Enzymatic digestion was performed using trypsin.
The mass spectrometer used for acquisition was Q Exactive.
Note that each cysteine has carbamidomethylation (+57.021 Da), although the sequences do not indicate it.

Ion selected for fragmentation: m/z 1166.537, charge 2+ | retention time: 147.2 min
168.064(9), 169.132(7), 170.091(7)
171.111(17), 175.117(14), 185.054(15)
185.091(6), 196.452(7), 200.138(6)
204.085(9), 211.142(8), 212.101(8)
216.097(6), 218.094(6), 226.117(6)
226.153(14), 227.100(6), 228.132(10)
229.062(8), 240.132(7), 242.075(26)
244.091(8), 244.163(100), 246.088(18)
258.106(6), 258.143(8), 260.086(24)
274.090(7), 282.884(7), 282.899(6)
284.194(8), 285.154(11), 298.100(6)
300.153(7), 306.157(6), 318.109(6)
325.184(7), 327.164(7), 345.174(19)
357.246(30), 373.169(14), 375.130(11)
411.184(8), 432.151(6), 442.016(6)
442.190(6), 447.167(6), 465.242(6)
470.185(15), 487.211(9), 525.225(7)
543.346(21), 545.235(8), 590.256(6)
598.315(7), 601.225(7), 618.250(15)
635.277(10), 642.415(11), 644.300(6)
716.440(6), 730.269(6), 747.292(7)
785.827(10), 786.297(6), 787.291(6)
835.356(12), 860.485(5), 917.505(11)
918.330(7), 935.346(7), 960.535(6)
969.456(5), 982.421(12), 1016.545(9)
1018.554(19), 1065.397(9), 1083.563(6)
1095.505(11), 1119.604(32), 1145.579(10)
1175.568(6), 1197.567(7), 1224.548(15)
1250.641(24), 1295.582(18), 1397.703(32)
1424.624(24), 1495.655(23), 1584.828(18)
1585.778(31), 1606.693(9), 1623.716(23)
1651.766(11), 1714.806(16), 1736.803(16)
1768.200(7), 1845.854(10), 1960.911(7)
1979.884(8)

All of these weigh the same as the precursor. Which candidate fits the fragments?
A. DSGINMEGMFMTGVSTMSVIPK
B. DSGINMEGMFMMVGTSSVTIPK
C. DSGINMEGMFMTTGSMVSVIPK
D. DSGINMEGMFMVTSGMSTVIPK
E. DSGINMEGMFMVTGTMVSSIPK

Option C: DSGINMEGMFMTTGSMVSVIPK. Counting the matched b and y ions gives 16 for A, 14 for B, 19 for C, 14 for D and 14 for E.

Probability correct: 99%
Interpreted peaks:
int(GI): 171.11
b2-H2O: 185.05
int(IN-CO): 200.14
int(IP): 211.14
int(NM-CO): 218.09
y2-H2O: 226.15
int(IN): 228.13
int(SGI-H2O): 240.13
b3-H2O: 242.08
y2: 244.16
int(NM): 246.09
int(SGI): 258.14
b3: 260.09
int(GIN): 285.15
int(MEG): 318.11
a4: 345.17
y3: 357.25
b4: 373.17
int(NME): 375.13
int(NMEG): 432.15
b5-NH3: 470.19
b5: 487.21
y5: 543.35
a6: 590.26
b6-NH3: 601.23
b6: 618.25
y6: 642.42
b7-NH3: 730.27
b7: 747.29
b8-H2O: 786.30
b8-NH3: 787.29
y8: 860.49
y9: 917.51
b9-NH3: 918.33
b9: 935.35
y10: 1018.55
b10-NH3: 1065.40
y11: 1119.60
y12: 1250.64
y13: 1397.70
y15: 1585.78
y16: 1714.81
y17: 1845.85